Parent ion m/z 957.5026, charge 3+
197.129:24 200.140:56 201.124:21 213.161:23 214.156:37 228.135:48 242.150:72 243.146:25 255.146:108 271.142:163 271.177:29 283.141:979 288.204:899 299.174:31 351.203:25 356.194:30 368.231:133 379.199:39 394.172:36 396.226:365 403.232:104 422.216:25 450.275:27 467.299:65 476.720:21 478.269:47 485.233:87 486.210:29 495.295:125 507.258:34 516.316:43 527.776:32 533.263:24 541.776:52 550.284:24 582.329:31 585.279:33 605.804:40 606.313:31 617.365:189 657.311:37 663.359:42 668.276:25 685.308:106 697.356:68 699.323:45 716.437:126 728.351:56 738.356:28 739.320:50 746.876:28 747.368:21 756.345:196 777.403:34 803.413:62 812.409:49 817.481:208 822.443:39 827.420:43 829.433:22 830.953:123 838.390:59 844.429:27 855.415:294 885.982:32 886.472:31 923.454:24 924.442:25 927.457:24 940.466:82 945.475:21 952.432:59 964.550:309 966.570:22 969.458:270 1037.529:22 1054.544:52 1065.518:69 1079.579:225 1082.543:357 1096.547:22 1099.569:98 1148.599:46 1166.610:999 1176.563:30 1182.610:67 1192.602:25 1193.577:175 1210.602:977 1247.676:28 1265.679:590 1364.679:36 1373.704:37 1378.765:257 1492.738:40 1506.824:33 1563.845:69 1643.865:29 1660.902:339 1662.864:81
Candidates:
1. NGVYNHAVNLQPGQLVSDFTVTIDIR, 0.99
Chemical formula: C127H200N36O40
Monoisotopic mass: 2869.4723 Da
Precursor mass error: +4.8 ppm
Share of listed intensity explained: 88%
Cleavages seen: 20 of 25
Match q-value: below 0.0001
Order not fixed by the main ion series: N1-V3, Y4-H6, I25-R26
Peak labels:
200.140: int(NL-CO)
201.124: int(TV)
213.161: int(LV)
214.156: int(LQ-CO)
228.135: int(NL)
242.150: int(LQ)
243.146: a3
271.142: b3
271.177: y2-NH3
283.141: int(QPG)
288.204: y2
299.174: int(GQL)
356.194: int(NLQ)
396.226: int(LQPG)
403.232: y3
422.216: int(NHAV)
476.720: b9-NH3++
485.233: b9++
486.210: int(YNHA)
495.295: int(PGQLV)
516.316: y4
533.263: b10-NH3++
541.776: b10++
582.329: int(PGQLVS)
605.804: b11++
617.365: y5
657.311: a6
668.276: b6-NH3
685.308: b6
716.437: y6
728.351: a7
738.356: b14-NH3++
739.320: b7-NH3
746.876: b14++
756.345: b7
803.413: b15++
817.481: y7
822.443: y15-NH3++
827.420: a8
830.953: y15++
838.390: b8-NH3
844.429: b16-NH3++
855.415: b8
885.982: y16-H2O++
886.472: y16-NH3++
952.432: b9-NH3
964.550: y8
969.458: b9
1054.544: a10
1065.518: b10-NH3
1079.579: y9
1082.543: b10
1148.599: y10-H2O
1166.610: y10
1182.610: a11
1192.602: b11-H2O
1193.577: b11-NH3
1210.602: b11
1247.676: y11-H2O
1265.679: y11
1364.679: b13
1378.765: y12
1492.738: b14
1506.824: y13
1563.845: y14
1643.865: y15-NH3
1660.902: y15

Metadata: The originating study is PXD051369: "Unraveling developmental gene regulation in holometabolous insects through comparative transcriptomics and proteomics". The sample was sourced from Bombyx mori. The sample: material: whole animal; time: pupa, day 3 post-pupation; stage: pupa. Digested with trypsin. Spectra were recorded on Orbitrap Exploris 480 using HCD fragmentation.